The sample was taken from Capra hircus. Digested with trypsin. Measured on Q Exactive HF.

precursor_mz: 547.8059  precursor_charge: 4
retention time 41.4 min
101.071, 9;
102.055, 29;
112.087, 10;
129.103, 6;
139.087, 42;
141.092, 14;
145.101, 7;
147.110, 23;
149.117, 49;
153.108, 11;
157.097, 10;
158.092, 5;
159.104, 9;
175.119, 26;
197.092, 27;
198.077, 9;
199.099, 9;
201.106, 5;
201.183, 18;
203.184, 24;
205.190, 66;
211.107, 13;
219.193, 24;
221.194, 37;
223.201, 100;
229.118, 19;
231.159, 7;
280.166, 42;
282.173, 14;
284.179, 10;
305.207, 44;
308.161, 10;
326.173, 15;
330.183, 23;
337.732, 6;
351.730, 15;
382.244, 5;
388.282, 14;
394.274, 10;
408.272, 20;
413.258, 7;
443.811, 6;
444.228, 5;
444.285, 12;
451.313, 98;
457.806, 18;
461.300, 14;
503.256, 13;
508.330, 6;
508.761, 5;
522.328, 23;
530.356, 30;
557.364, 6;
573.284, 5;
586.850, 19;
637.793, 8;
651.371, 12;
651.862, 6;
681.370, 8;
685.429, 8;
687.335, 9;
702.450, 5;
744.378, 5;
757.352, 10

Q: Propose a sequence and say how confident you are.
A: [iTRAQ8plex]-RIQLVEEELDRAQER [0.99]

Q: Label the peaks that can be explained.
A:
Imm-Q: 101.071
Imm-E: 102.055
Imm-R-NH3: 112.087
y1-NH3: 158.092
y1: 175.119
b1 2+: 231.159
y5 2+: 330.183
b3 2+: 351.730
b4 2+: 408.272
b5 2+: 457.806
y4: 503.256
y8 2+: 508.761
b6 2+: 522.328
b2-NH3: 557.364
y9 2+: 573.284
b7 2+: 586.850
y10 2+: 637.793
b8 2+: 651.371
b3-NH3: 685.429
y11 2+: 687.335
b3: 702.450
y6-NH3: 757.352

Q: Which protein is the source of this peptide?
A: Tropomyosin 3 (TPM3, A0A452F0D3), residues 91 to 105; number of other genes with the same peptide: 7.

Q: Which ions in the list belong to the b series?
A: b1, b3, b4, b5, b6, b7 and b8.

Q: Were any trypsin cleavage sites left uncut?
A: The peptide has 2, after R1 and R11.